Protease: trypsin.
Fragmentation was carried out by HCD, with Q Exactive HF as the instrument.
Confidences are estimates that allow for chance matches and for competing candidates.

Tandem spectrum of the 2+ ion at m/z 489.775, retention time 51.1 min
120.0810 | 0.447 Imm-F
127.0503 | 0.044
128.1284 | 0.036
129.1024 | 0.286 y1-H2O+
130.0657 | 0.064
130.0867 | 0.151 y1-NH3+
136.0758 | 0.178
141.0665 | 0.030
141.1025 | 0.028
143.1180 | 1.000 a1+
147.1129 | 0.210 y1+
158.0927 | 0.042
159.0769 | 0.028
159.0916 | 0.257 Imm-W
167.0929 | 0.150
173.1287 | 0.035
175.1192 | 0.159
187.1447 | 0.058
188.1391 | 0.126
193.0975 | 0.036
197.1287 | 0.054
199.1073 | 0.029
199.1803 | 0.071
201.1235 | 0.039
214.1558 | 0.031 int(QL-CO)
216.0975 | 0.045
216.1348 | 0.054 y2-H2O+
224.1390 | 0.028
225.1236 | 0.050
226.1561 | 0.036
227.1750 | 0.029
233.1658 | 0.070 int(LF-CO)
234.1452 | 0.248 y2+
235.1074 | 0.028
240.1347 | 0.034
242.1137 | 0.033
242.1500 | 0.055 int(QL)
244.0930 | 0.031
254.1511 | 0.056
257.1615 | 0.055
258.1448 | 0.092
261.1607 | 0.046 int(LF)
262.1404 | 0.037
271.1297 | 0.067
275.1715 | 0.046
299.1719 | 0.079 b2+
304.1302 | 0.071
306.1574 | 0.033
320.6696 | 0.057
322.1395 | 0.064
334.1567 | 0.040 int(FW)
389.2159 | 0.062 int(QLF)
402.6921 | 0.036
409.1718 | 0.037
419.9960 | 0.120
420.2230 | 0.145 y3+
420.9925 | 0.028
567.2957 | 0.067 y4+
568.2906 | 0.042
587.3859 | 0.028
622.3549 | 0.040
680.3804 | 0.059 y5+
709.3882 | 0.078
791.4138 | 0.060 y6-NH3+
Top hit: [Carbamidomethyl]-IQLFWSK, probability 0.75 or another sequence or form, probability 0.25
Observed mass: 977.535 Da